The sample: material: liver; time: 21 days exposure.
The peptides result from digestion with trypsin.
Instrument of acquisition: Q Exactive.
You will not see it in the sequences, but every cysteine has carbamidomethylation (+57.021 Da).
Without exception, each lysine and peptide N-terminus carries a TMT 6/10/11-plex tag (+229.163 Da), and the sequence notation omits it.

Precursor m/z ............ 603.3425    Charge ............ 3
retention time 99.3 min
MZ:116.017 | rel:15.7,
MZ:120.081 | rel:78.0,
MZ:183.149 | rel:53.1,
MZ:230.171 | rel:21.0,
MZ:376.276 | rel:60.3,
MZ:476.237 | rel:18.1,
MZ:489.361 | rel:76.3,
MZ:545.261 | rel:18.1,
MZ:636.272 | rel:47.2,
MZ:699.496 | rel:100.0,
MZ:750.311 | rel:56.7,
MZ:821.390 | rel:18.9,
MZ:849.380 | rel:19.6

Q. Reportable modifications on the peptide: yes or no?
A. No, nothing to report.

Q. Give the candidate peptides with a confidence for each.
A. DMCNVFLPIIK
How sure: high

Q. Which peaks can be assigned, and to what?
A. 120.081 = imm. F; 230.171 = tag ion; 376.276 = y1; 476.237 = b2; 489.361 = y2; 636.272 = b3; 699.496 = y4; 750.311 = b4; 821.390 = a5; 849.380 = b5

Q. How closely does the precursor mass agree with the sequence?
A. m/z (calc) = 603.3453; error = -4.7 ppm.

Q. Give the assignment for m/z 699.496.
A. m/z 699.496, ion y4, the last 4 residues (PIIK), charge 1+.

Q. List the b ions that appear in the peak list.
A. b2, b3, b4 and b5.

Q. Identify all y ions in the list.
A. y1, y2 and y4.